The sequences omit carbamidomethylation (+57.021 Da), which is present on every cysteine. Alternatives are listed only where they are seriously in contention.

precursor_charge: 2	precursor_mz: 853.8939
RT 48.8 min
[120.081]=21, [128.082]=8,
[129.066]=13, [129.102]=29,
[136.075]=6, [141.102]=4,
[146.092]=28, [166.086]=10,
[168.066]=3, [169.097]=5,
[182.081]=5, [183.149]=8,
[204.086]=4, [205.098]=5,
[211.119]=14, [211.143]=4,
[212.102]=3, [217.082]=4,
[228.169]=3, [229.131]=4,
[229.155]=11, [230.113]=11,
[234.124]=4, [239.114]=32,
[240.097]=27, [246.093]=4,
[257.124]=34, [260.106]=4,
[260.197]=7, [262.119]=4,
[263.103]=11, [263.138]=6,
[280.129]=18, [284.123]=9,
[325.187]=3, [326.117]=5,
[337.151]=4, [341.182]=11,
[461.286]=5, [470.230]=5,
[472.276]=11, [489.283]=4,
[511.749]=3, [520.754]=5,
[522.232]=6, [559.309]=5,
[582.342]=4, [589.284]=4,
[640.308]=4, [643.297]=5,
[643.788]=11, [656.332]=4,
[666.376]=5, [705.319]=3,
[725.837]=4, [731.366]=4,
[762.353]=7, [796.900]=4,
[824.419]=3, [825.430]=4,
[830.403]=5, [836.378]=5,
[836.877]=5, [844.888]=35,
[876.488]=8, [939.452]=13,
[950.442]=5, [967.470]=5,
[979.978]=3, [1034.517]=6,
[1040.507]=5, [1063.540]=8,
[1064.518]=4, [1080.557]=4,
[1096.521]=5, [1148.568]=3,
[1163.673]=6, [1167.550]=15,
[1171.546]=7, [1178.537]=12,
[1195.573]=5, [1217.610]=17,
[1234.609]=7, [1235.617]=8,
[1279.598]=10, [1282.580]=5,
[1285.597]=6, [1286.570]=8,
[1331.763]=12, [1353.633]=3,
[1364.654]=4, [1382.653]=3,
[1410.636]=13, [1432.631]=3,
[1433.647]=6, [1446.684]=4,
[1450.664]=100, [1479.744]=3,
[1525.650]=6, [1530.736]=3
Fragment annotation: {"120.081": "imm(F)", "141.102": "internal PA-CO", "166.086": "y1", "169.097": "internal PA", "217.082": "internal DT", "229.131": "a2", "239.114": "b2-H2O", "240.097": "b2-NH3", "246.093": "internal MN", "257.124": "b2", "262.119": "y2-H2O", "263.103": "y2-NH3", "280.129": "y2", "284.123": "internal PAD", "337.151": "b3-NH3", "522.232": "b5-H2O", "589.284": "b11-H2O++", "640.308": "b12-NH3++", "705.319": "b13-H2O++", "725.837": "y13++", "762.353": "b14-H2O++", "844.888": "prec-H2O++", "950.442": "b9-NH3", "967.470": "b9", "1080.557": "b10", "1096.521": "y9", "1167.550": "y10", "1178.537": "b11-NH3", "1195.573": "b11", "1279.598": "b12-NH3", "1282.580": "y11", "1353.633": "y12", "1410.636": "b13-NH3", "1432.631": "y13-H2O", "1433.647": "y13-NH3", "1450.664": "y13"}
Putative IDs:
1. QQPADAERALDTMNF [very strong]
Mods: none
Monoisotopic mass: 1705.7730 Da
Error: +0.2 ppm
Share of listed intensity explained: 50%
Backbone bonds with an ion: 10 of 14
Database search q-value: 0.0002
Neutral mass: 1705.773 Da
Order taken from the database: E7-A9, T12-M13

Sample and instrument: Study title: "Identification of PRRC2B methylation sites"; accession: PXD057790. Species: Homo sapiens. Sample conditions: strain: HEK 293T; extract: chymotrypsin digest. The proteins had been digested by chymotrypsin. How were the spectra acquired? On Q Exactive, using HCD.